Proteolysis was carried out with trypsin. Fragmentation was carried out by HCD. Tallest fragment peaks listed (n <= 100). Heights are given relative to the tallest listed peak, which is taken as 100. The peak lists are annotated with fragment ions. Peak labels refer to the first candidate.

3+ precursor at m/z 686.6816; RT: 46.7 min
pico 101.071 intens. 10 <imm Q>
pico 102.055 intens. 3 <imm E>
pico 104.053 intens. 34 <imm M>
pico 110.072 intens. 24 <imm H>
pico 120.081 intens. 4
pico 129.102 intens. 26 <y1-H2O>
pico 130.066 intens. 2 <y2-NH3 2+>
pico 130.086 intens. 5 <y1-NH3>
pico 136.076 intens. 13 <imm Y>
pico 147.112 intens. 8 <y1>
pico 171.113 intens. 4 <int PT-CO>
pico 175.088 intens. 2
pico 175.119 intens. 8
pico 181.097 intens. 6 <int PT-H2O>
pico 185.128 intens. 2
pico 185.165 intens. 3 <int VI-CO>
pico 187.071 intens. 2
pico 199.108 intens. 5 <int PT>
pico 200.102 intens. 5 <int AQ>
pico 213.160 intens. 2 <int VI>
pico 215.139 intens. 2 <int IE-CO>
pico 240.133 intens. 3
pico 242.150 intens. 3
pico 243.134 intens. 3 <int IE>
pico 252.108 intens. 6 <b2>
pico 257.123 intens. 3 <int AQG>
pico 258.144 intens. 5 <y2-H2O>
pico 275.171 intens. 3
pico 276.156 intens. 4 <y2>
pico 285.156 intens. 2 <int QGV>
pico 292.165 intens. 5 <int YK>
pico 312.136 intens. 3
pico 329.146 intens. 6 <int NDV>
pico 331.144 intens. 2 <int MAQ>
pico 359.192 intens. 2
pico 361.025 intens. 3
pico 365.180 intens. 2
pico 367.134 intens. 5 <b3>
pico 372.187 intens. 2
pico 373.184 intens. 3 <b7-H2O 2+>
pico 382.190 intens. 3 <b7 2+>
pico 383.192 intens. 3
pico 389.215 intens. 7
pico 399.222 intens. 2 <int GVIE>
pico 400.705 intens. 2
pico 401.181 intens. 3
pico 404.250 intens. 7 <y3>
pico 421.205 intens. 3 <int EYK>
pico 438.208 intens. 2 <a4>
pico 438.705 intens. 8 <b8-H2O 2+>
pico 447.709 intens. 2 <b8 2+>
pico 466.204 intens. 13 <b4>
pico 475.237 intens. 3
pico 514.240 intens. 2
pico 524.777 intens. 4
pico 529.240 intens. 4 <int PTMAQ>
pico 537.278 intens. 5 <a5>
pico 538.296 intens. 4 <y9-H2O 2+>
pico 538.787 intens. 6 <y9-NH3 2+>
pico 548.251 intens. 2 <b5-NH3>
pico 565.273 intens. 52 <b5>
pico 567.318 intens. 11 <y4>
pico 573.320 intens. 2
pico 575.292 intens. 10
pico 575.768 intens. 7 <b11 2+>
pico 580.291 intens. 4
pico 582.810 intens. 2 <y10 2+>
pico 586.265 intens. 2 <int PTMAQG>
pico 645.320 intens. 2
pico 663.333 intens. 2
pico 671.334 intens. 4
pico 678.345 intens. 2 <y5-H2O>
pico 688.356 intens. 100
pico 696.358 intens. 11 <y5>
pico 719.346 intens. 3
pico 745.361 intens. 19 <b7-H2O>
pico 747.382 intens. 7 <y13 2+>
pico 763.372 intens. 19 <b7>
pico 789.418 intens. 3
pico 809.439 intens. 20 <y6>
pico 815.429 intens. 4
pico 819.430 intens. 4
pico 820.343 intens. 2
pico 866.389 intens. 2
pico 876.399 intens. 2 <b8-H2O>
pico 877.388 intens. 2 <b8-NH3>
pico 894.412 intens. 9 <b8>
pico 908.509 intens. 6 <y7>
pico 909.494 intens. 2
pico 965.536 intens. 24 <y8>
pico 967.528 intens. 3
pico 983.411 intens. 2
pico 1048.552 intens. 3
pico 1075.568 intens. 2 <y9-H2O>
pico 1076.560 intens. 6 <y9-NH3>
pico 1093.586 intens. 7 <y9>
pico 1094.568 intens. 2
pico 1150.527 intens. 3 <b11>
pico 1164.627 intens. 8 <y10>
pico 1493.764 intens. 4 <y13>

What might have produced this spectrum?
HNDVVPTMAQGVIEYKEK
Certainty: 99%

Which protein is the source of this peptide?
[Pyruvate dehydrogenase (acetyl-transferring)] kinase isozyme 3, mitochondrial (PDK3, Q15120), residues 119 to 136.

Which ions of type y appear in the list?
y1, y2, y3, y4, y5, y6, y7, y8, y9, y10 and y13.